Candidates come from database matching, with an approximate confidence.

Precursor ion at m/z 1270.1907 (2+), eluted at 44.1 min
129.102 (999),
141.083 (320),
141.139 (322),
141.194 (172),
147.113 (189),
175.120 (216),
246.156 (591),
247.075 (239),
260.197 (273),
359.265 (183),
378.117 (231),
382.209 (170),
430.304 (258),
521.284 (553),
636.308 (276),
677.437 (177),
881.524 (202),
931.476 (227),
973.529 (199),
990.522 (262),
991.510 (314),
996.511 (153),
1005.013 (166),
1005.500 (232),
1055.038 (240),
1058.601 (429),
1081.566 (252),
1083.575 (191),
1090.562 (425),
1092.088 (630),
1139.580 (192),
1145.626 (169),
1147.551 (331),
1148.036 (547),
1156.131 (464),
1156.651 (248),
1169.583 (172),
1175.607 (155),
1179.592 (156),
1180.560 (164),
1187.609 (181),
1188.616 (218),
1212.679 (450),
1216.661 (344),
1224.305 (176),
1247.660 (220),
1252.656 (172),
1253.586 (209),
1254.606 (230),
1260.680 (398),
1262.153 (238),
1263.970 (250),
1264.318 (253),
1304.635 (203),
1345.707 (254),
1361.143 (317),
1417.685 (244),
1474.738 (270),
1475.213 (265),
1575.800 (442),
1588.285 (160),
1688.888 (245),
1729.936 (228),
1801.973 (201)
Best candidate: DIKPGNILLTEEGTPVLIDFGAAR
Confidence: secure, 99%
Modifications: none | Monoisotopic mass: 2538.3694 Da | Mass error: -1.0 ppm | Intensity explained: 32% | Cleavages seen: 15 of 23 | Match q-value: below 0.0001 | From protein: non-specific serine/threonine protein kinase (Amuc_0080, B2ULD6) | Location: 219-242 | Order not fixed by the main ion series: P4-I7, G13-T14, P15-I18, G21-A22
Peak labels: 175.120: y1; 246.156: y2; 521.284: y5; 636.308: y6; 1058.601: y10; 1216.661: y12; 1345.707: y13; 1474.738: y14; 1575.800: y15; 1688.888: y16; 1801.973: y17; 1092.088: y21(2+); 1156.131: y22(2+); 1212.679: y23(2+); 1083.575: b20(2+); 382.209: int. PGNI

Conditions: Taxonomy: Akkermansia muciniphila ATCC BAA-835. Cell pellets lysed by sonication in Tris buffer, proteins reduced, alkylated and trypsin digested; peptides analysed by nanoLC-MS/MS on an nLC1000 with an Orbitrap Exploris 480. Sample details: strain: MucT (ATCC BAA-835); material: cells; medium: basal medium; treatment: vehicle control; time: 21 h. The protease used was trypsin. How were the spectra acquired? On Orbitrap Exploris 480, using HCD.